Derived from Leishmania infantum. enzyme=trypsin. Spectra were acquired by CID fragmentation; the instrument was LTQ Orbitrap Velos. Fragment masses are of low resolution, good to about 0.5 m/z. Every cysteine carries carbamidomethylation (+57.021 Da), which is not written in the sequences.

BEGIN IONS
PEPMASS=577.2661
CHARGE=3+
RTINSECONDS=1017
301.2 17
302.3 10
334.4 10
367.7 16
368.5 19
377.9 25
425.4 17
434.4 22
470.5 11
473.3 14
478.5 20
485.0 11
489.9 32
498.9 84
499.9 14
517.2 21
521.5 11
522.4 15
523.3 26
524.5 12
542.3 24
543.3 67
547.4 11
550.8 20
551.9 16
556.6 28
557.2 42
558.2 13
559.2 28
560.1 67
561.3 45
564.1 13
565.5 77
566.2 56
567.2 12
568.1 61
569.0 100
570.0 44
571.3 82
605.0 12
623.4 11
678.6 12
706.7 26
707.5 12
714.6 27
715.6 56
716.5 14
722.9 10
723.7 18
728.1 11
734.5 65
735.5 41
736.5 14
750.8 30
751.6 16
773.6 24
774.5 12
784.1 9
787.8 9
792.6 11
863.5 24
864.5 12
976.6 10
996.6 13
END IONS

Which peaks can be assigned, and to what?
522.4: y4
734.5: y6
863.5: y7
976.6: y8
715.6: y12(2+)
784.1: y13(2+)
301.2: b2
334.4: b5(2+)
377.9: b6(2+)
434.4: b7(2+)
498.9: b8(2+)
547.4: b9(2+)
605.0: b10(2+)
678.6: b11(2+)
728.1: b12(2+)
792.6: b13(2+)
489.9: b8-18(2+)
571.3: p-18(3+)
864.5: y7+i

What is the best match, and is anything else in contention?
YHNDHSLEPDFVEK (secure)

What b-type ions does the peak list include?
b2, b5, b6, b7, b8, b9, b10, b11, b12 and b13.

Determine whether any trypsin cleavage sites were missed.
None present.